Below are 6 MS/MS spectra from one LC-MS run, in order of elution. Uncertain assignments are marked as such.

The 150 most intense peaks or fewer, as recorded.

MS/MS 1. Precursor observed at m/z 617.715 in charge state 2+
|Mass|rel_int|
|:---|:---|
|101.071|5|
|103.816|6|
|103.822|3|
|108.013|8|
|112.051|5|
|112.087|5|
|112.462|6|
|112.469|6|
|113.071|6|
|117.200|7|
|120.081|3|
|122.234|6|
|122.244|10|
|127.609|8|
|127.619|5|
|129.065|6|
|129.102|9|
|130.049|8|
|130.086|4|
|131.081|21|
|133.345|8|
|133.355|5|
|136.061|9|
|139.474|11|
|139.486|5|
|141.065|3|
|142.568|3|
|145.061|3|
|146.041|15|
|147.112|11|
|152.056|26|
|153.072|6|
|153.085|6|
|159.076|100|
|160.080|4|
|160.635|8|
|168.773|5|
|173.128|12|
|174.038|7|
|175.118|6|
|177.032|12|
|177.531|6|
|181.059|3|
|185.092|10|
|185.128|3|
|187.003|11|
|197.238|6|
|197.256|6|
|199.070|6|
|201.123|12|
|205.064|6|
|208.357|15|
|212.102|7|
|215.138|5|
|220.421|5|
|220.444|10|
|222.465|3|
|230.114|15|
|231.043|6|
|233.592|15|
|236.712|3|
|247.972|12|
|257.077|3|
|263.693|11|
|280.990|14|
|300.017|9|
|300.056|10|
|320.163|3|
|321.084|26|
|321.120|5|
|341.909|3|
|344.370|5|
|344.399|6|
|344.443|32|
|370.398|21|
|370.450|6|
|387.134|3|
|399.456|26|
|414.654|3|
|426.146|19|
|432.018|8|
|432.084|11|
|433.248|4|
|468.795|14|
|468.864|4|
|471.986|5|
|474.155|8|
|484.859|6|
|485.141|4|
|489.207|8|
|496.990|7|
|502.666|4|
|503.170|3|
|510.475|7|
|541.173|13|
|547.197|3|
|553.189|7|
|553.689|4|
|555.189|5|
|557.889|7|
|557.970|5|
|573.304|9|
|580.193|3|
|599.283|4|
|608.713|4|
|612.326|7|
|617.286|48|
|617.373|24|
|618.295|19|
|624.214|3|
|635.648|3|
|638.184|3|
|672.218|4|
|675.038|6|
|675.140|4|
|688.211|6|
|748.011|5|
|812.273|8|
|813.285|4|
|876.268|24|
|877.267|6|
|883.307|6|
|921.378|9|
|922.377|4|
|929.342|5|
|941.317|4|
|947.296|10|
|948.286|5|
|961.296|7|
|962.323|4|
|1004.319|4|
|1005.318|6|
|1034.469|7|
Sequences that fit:
1. TGAGMM(ox)DC(gsh)K (prob. 0.60)
2. TGAGM(ox)MDC(gsh)K (prob. 0.30)
Localization is not certain.
Protein match: Elongation factor Ts (tsf, P0A6P3)
Residues: 16-24
Labelled peaks, assuming the first: [(147.112, "y(1)"), (555.189, "y(2)"), (948.286, "y(5)"), (1005.318, "y(6)"), (159.076, "b(2)"), (230.114, "b(3)"), (129.102, "y(1)-H2O"), (130.086, "y(1)-NH3"), (941.317, "y(6)-CH4SO"), (141.065, "b(2)-H2O"), (212.102, "b(3)-H2O"), (547.197, "b(6)-H2O"), (131.081, "a(2)"), (608.713, "p-H2O²⁺"), (160.080, "b(2)+i")]

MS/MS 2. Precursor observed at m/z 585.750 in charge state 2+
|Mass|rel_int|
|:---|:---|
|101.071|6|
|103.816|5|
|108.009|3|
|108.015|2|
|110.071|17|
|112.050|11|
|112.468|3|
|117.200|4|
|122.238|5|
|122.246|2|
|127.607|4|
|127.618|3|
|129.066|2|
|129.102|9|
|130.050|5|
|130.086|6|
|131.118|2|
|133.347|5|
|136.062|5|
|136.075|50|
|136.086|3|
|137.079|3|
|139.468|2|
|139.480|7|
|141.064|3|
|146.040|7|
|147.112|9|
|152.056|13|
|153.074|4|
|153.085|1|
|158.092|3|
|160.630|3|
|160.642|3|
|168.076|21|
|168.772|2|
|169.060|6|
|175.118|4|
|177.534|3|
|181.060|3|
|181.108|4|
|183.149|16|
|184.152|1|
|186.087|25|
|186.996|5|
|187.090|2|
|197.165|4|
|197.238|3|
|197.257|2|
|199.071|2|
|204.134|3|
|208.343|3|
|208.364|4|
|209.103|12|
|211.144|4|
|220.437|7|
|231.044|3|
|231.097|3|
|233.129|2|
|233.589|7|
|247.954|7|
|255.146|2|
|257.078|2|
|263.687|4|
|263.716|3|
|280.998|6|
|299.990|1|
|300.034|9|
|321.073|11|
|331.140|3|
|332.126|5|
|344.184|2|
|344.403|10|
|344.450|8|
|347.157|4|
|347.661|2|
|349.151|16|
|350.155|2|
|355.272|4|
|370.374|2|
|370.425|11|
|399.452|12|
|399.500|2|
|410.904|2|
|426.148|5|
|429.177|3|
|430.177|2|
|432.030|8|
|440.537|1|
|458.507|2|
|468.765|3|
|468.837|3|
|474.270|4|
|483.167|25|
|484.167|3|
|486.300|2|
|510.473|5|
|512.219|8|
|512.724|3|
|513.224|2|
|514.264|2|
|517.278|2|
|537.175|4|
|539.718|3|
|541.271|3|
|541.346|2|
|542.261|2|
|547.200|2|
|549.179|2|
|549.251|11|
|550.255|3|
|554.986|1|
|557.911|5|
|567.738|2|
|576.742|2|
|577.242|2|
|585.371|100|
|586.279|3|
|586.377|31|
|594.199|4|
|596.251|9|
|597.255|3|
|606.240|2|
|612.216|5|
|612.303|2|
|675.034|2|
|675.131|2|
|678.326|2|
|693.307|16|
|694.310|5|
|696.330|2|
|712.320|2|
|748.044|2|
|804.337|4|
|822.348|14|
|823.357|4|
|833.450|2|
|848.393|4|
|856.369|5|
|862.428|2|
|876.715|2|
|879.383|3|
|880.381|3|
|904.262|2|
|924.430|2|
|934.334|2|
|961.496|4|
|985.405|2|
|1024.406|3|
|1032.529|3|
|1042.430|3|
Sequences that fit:
1. QGYPIGC(gsh)K (prob. 0.90)
Modifications: glutathionylation on C7
Theoretical neutral mass: 1169.4845 Da
Bonds covered: 5 of 7
Protein match: Large ribosomal subunit protein uL5 (rplE, P62401)
Residues: 81-88
Labelled peaks: [(147.112, "y(1)"), (612.216, "y(3)"), (822.348, "y(5)"), (985.405, "y(6)"), (1042.430, "y(7)"), (186.087, "b(2)"), (349.151, "b(3)"), (129.102, "y(1)-H2O"), (130.086, "y(1)-NH3"), (594.199, "y(3)-H2O"), (168.076, "b(2)-H2O"), (169.060, "b(2)-NH3"), (331.140, "b(3)-H2O"), (332.126, "b(3)-NH3"), (429.177, "b(4)-NH3"), (541.271, "b(5)-H2O"), (542.261, "b(5)-NH3"), (101.071, "a(1)"), (158.092, "a(2)"), (576.742, "p-H2O²⁺"), (136.075, "Y immonium"), (137.079, "Y immonium+i"), (187.090, "b(2)+i"), (350.155, "b(3)+i"), (430.177, "b(4)-NH3+i"), (577.242, "p-H2O²⁺+i"), (823.357, "y(5)+i")]

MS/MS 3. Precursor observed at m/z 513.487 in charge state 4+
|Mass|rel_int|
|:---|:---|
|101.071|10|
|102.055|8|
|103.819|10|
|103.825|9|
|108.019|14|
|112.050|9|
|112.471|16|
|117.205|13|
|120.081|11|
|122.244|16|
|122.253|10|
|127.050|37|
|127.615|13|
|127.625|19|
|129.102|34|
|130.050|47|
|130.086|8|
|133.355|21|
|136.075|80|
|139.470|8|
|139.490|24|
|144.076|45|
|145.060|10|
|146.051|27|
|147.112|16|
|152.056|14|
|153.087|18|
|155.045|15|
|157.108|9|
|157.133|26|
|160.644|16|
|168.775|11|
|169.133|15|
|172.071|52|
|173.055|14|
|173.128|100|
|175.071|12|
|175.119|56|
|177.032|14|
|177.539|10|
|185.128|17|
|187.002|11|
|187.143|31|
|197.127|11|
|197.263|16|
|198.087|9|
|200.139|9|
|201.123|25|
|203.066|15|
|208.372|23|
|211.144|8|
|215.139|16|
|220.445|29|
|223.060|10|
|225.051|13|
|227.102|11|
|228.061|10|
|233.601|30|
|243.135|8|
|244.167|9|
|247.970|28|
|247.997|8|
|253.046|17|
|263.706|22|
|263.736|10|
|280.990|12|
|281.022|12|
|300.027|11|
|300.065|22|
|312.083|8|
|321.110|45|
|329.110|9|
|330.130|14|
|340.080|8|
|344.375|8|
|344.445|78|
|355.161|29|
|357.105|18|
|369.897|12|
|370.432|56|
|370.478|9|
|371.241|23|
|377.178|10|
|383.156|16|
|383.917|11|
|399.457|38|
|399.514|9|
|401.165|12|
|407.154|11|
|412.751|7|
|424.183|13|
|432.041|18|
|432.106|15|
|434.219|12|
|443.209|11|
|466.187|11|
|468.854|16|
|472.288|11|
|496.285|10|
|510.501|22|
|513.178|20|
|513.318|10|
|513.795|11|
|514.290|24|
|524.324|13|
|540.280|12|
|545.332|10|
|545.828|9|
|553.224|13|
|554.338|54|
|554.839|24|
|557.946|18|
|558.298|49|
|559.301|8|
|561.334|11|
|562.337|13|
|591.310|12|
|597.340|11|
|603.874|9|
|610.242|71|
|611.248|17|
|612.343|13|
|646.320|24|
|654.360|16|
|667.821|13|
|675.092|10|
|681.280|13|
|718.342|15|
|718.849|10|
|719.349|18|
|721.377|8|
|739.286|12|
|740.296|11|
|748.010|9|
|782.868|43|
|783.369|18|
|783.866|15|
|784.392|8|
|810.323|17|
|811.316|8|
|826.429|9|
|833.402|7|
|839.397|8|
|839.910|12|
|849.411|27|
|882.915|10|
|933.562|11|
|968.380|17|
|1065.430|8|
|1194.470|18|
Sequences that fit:
1. NGDSLTLRPEGTAGC(gsh)VR (prob. 0.35)
Labelled peaks: [(175.119, "y(1)"), (739.286, "y(4)"), (810.323, "y(5)"), (968.380, "y(7)"), (1194.470, "y(9)"), (782.868, "y(12)²⁺"), (839.397, "y(13)²⁺"), (882.915, "y(14)²⁺"), (172.071, "b(2)"), (157.108, "y(1)-H2O"), (155.045, "b(2)-NH3"), (357.105, "b(4)-NH3"), (144.076, "a(2)"), (102.055, "E immonium"), (740.296, "y(4)+i"), (783.369, "y(12)²⁺+i"), (783.866, "y(12)²⁺+2i")]

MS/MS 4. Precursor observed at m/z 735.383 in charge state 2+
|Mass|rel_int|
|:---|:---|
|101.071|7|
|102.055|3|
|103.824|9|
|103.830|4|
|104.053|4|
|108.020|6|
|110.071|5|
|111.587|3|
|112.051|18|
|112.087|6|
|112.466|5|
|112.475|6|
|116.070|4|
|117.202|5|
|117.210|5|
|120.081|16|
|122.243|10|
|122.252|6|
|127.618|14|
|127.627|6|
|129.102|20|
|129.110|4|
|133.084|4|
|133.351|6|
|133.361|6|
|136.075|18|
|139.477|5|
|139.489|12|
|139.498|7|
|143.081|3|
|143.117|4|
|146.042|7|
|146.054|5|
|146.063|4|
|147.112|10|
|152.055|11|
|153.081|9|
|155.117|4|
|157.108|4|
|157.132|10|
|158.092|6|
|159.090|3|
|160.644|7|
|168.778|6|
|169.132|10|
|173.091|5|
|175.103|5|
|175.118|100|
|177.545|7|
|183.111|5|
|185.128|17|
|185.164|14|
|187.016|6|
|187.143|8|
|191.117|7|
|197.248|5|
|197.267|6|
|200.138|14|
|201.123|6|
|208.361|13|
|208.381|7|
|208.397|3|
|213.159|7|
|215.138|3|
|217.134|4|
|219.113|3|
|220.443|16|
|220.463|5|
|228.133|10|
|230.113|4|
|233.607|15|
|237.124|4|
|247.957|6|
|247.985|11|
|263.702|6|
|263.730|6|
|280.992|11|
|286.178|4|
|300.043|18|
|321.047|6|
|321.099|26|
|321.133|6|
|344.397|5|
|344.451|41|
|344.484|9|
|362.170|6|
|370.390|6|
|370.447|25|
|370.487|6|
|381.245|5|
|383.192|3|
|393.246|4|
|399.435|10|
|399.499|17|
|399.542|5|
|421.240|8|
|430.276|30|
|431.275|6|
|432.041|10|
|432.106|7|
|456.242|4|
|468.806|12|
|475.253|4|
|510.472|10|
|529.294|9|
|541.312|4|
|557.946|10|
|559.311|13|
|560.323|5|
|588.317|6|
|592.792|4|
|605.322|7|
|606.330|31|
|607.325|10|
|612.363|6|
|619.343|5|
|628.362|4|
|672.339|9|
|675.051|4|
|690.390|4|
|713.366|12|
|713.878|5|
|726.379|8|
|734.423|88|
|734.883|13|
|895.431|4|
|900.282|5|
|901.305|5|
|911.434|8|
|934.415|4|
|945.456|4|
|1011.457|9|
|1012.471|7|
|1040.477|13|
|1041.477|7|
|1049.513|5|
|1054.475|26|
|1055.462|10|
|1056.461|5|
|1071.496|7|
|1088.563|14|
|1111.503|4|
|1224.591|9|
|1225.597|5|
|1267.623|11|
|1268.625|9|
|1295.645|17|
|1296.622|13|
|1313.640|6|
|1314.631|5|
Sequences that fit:
1. LATLPTYEEAIAR, carrying a sodium ion in place of a proton (+21.982 Da) at an undetermined site (prob. 0.90)
Protein match: Large ribosomal subunit protein uL10 (rplJ, P0A7J5)
Residues: 126-138
Labelled peaks: [(175.118, "y(1)"), (430.276, "y(4)"), (559.311, "y(5)"), (1071.496, "y(9)"), (592.792, "y(10)²⁺"), (185.128, "b(2)"), (286.178, "b(3)"), (911.434, "b(8)"), (1040.477, "b(9)"), (1111.503, "b(10)"), (1224.591, "b(11)"), (1295.645, "b(12)"), (157.108, "y(1)-H2O"), (158.092, "y(1)-NH3"), (541.312, "y(5)-H2O"), (1054.475, "y(9)-NH3"), (1267.623, "y(11)-H2O"), (381.245, "b(4)-H2O"), (157.132, "a(2)"), (726.379, "p-H2O²⁺"), (362.170, "internal PTY"), (475.253, "internal LPTY"), (102.055, "E immonium"), (112.087, "R-NH3 immonium"), (136.075, "Y immonium"), (431.275, "y(4)+i"), (1041.477, "b(9)+i"), (1225.597, "b(11)+i"), (1268.625, "y(11)-H2O+i")]

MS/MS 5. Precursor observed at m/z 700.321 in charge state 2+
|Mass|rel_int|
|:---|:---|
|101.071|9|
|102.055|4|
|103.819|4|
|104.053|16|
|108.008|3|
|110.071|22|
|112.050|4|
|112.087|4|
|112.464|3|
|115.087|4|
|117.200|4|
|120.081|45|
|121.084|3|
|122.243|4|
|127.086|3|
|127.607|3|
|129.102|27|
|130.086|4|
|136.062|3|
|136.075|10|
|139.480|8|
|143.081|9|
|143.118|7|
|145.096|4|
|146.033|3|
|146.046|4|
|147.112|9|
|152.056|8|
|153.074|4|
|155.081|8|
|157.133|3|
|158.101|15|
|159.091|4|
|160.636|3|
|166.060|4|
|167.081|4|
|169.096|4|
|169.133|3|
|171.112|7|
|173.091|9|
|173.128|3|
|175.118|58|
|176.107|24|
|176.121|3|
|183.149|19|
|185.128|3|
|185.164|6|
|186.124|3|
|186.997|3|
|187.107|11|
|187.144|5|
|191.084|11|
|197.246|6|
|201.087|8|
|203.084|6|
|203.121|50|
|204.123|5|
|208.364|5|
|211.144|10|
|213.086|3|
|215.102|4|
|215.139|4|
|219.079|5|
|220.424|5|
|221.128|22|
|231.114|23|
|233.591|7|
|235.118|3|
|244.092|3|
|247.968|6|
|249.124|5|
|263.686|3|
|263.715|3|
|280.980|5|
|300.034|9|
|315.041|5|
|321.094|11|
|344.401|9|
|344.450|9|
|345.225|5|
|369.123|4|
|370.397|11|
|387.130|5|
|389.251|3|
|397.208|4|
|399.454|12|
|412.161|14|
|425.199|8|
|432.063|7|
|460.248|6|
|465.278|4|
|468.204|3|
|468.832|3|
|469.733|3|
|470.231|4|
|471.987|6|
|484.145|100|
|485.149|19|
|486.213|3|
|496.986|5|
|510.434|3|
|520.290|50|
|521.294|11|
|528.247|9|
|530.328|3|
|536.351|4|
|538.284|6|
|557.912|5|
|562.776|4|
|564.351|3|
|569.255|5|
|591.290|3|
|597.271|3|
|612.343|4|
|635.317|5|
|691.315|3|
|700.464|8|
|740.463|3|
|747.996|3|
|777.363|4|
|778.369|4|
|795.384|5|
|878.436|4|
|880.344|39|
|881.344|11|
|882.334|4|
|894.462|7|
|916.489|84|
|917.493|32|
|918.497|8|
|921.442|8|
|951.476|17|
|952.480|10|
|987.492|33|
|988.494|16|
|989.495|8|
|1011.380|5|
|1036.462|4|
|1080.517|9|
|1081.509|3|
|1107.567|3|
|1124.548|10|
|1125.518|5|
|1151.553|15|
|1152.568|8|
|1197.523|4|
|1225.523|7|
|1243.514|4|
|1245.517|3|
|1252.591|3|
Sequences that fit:
1. SMQDPIADMLTR + a sodium ion in place of a proton (+21.982 Da) (site open) (prob. 0.90)
Protein match: Small ribosomal subunit protein uS8 (rpsH, P0A7W9)
Residues: 2-13
Labelled peaks: [(175.118, "y(1)"), (389.251, "y(3)"), (520.290, "y(4)"), (635.317, "y(5)"), (916.489, "y(8)"), (219.079, "b(2)"), (484.145, "b(4)"), (880.344, "b(8)"), (1011.380, "b(9)"), (1225.523, "b(11)"), (1036.462, "y(9)-NH3"), (191.084, "a(2)"), (1197.523, "a(11)"), (691.315, "p-H2O²⁺"), (397.208, "internal PIAD"), (528.247, "internal PIADM"), (101.071, "Q immonium"), (104.053, "M immonium"), (112.087, "R-NH3 immonium"), (176.121, "y(1)+i"), (485.149, "b(4)+i"), (521.294, "y(4)+i"), (881.344, "b(8)+i"), (917.493, "y(8)+i"), (918.497, "y(8)+2i")]

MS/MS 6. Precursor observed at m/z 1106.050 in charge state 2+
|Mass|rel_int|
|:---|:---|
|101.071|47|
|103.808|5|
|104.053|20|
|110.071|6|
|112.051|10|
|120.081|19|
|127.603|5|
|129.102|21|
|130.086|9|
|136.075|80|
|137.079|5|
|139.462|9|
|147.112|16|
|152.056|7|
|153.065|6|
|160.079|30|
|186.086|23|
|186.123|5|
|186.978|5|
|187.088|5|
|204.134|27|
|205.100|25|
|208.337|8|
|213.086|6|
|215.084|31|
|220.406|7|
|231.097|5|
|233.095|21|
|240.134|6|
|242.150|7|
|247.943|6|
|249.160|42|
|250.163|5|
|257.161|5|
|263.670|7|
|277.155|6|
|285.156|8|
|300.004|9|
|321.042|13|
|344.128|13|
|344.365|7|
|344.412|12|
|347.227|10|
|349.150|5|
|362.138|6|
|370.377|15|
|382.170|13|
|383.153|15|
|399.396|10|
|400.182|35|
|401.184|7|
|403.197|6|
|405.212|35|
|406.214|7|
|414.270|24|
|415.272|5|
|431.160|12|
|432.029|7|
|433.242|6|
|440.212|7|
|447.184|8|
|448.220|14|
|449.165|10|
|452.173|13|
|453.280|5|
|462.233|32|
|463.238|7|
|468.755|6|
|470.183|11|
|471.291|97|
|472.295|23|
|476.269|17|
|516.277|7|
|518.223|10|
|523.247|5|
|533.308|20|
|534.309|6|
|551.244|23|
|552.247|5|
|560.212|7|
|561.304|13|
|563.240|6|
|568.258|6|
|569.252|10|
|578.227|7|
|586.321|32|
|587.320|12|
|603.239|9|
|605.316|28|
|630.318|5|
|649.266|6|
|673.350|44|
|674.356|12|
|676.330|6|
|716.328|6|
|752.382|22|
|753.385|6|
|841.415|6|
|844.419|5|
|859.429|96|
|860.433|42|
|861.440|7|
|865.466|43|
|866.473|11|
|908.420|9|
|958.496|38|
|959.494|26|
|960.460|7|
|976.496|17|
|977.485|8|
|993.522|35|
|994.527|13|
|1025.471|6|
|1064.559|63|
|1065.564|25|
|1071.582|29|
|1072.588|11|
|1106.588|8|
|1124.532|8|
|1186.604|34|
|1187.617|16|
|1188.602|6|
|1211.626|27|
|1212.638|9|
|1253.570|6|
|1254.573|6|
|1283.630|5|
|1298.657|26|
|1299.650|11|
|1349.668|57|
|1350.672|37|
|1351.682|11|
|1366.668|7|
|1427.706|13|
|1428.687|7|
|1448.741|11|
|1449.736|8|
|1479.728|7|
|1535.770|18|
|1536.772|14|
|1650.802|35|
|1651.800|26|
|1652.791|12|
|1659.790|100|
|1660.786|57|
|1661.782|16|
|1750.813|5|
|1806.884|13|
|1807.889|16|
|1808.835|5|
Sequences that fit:
1. YIQGVDSVYDLVWSDGPLGK (prob. 0.99)
Modifications: none
Theoretical neutral mass: 2210.0895 Da
Bonds covered: 17 of 19
Protein match: Glycine--tRNA ligase alpha subunit (glyQ, P67026)
Residues: 173-192
Labelled peaks: [(147.112, "y(1)"), (204.134, "y(2)"), (414.270, "y(4)"), (471.291, "y(5)"), (586.321, "y(6)"), (673.350, "y(7)"), (859.429, "y(8)"), (958.496, "y(9)"), (1071.582, "y(10)"), (1186.604, "y(11)"), (1349.668, "y(12)"), (1448.741, "y(13)"), (1535.770, "y(14)"), (1650.802, "y(15)"), (1806.884, "y(17)"), (277.155, "b(2)"), (405.212, "b(3)"), (462.233, "b(4)"), (561.304, "b(5)"), (676.330, "b(6)"), (129.102, "y(1)-H2O"), (130.086, "y(1)-NH3"), (186.123, "y(2)-H2O"), (841.415, "y(8)-H2O"), (844.419, "b(8)-H2O"), (249.160, "a(2)"), (533.308, "a(5)"), (186.086, "internal QG"), (242.150, "internal IQ"), (285.156, "internal QGV"), (400.182, "internal QGVD"), (101.071, "Q immonium"), (136.075, "Y immonium"), (137.079, "Y immonium+i"), (187.088, "internal QG+i"), (250.163, "a(2)+i"), (401.184, "internal QGVD+i"), (406.214, "b(3)+i"), (415.272, "y(4)+i"), (463.238, "b(4)+i"), (472.295, "y(5)+i"), (534.309, "a(5)+i"), (587.320, "y(6)+i"), (674.356, "y(7)+i"), (860.433, "y(8)+i"), (861.440, "y(8)+2i"), (959.494, "y(9)+i"), (1072.588, "y(10)+i"), (1187.617, "y(11)+i"), (1350.672, "y(12)+i"), (1351.682, "y(12)+2i"), (1449.736, "y(13)+i"), (1536.772, "y(14)+i"), (1651.800, "y(15)+i"), (1652.791, "y(15)+2i"), (1807.889, "y(17)+i")]

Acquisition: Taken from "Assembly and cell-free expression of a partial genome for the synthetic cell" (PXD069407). Recorded for this sample: material: cell-free expression reaction (PURE system); time: 16 h at 37 °C; extract: tryptic digest. Proteins were cut into peptides with trypsin. What were the spectra measured on? Q Exactive.